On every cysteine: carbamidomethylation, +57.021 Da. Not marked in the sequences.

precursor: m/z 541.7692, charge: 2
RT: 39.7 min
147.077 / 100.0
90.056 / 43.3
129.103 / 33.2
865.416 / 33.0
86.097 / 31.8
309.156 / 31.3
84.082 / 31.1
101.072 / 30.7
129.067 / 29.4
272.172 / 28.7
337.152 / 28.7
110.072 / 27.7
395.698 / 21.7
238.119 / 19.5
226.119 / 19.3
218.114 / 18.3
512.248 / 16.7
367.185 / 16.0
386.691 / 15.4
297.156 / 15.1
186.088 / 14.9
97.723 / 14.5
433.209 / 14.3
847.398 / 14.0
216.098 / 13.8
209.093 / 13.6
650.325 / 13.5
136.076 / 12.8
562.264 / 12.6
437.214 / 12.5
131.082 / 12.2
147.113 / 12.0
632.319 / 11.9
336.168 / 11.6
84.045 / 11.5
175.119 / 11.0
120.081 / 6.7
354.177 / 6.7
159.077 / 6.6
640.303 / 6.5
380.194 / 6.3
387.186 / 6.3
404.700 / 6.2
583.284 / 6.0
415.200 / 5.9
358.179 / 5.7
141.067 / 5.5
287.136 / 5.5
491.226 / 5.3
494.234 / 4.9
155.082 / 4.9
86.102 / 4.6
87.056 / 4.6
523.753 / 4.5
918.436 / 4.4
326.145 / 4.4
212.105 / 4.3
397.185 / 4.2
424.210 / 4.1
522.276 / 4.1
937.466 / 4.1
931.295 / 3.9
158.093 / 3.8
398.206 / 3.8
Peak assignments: 84.045 is imm(Q-NH3), 90.056 is y1, 101.072 is a1, 129.067 is y2-H2O, 131.082 is internal-TG-CO, 141.067 is internal-TG-H2O, 147.077 is y2, 155.082 is internal-PG, 159.077 is internal-TG, 186.088 is internal-GGA, 209.093 is b2-NH3, 216.098 is internal-TGG, 218.114 is y3, 226.119 is b2, 287.136 is internal-ATGG, 297.156 is internal-APGA, 336.168 is b4-H2O, 337.152 is b4-NH3, 354.177 is b4, 380.194 is internal-PGAPG, 398.206 is internal-PGAAT, 415.200 is y6-H2O, 433.209 is y6, 491.226 is b6-NH3, 562.264 is b7-NH3, 632.319 is b8-H2O, 650.325 is b8, 847.398 is b11-H2O, 865.416 is b11, 918.436 is b12-H2O
Likeliest peptide: QPGAPGAATGGAGA
Match confidence: 0.90
PTMs: none; Chemical formula: C44H71N15O17; Precursor mass error: +7.9 ppm; Bonds covered: 6 of 13; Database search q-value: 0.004; From protein: 40S ribosomal protein S26 (NEMVEDRAFT_v1g177484, A7RG86); Precursor neutral mass: 1081.524 Da

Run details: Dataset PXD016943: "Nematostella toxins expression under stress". Species of origin: Nematostella vectensis. Experimental condition: material: whole polyps (3 females pooled); strain: North Carolina population; treatment: control (20 °C, normal conditions). The proteins had been digested by trypsin. MS2 spectra: HCD, acquired on Q Exactive.